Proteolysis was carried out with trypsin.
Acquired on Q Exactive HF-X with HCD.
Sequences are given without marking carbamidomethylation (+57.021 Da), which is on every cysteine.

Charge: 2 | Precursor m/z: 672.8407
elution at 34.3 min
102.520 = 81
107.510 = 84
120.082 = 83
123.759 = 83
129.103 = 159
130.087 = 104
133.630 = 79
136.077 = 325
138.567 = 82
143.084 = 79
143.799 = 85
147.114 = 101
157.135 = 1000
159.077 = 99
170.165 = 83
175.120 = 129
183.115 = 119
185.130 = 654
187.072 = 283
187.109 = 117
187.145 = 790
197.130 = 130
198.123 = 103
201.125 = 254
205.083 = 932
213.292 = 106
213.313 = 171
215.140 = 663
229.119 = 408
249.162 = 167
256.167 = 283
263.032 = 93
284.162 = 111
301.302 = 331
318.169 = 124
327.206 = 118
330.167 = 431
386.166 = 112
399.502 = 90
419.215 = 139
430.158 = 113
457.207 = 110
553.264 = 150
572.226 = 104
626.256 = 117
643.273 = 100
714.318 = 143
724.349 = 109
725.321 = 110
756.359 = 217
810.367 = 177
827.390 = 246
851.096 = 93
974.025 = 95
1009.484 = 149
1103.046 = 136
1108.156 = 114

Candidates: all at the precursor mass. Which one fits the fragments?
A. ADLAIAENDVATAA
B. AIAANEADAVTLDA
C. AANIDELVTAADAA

AIAANEADAVTLDA, option B. How many b and y ions match? 1 for A, 8 for B and 1 for C.

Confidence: 0.99
Peak labels: 157.135 (a2), 205.083 (y2), 185.130 (b2), 330.167 (internal-TLD), 187.072 (y2-H2O), 256.167 (b3), 827.390 (b9), 756.359 (b8), 810.367 (b9-NH3), 553.264 (b6-NH3), 419.215 (y4), 318.169 (y3), 327.206 (b4), 430.158 (internal-NEAD)